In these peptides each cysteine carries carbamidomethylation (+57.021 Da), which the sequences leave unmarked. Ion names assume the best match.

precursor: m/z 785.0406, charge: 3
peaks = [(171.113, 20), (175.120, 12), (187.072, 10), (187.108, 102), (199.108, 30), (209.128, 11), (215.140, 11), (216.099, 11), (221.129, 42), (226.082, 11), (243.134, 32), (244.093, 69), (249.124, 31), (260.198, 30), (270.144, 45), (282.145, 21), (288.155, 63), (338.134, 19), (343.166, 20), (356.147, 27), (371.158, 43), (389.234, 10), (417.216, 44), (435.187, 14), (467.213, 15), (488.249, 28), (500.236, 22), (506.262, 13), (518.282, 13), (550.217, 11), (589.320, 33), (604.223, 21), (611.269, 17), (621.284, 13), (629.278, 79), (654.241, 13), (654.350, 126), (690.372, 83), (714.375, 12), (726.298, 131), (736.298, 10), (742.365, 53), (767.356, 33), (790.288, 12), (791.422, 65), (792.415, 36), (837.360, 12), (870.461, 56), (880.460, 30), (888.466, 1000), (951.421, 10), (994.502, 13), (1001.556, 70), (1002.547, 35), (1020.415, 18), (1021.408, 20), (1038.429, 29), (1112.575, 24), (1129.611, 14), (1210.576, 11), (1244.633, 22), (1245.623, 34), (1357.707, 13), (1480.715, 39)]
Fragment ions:
m/z 260.198: y2 +LK
m/z 389.234: y3 +E
m/z 518.282: y4 +E
m/z 589.320: y5 +A
m/z 690.372: y6 +T
m/z 791.422: y7 +T
m/z 888.466: y8 +P
m/z 1001.556: y9 +L
m/z 1129.611: y10 +Q
m/z 1244.633: y11 +D
m/z 187.108: b2 +SV
m/z 288.155: b3 +T
m/z 506.262: b5 +FA
m/z 621.284: b6 +D
m/z 837.360: b8 +DT
m/z 951.421: b9 +N
m/z 1038.429: b10 +S
m/z 870.461: y8-H2O
m/z 1112.575: y10-NH3
m/z 270.144: b3-H2O
m/z 417.216: b4-H2O
m/z 488.249: b5-H2O
m/z 1020.415: b10-H2O
m/z 1021.408: b10-NH3
m/z 171.113: int. PT-CO
m/z 187.072: int. AD
m/z 199.108: int. PT
m/z 215.140: int. EL-CO
m/z 216.099: int. TN
m/z 221.129: int. TF-CO
m/z 243.134: int. EL
m/z 244.093: int. DQ
m/z 249.124: int. TF
m/z 435.187: int. TFAD
m/z 500.236: int. PTTAE
m/z 629.278: int. PTTAEE
Candidate: SVTFADDTNSADQLPTTAEELK (99%)
Error: +1.3 ppm; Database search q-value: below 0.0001; Precursor neutral mass: 2352.100 Da; Residues whose order the peaks leave open: S1-V2, F4-A5, D7-T8, L21-K22

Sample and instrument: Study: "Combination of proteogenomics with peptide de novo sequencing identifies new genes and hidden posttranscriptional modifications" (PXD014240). Sample origin: Sordaria macrospora. Sample details: strain: R19027 (wild type); genotype: wild type; genome: PRJNA391581; material: mycelium; time: 7 days; medium: BMM liquid medium; method: trypsin digestion, pH 8. Peptides were produced with trypsin as the protease.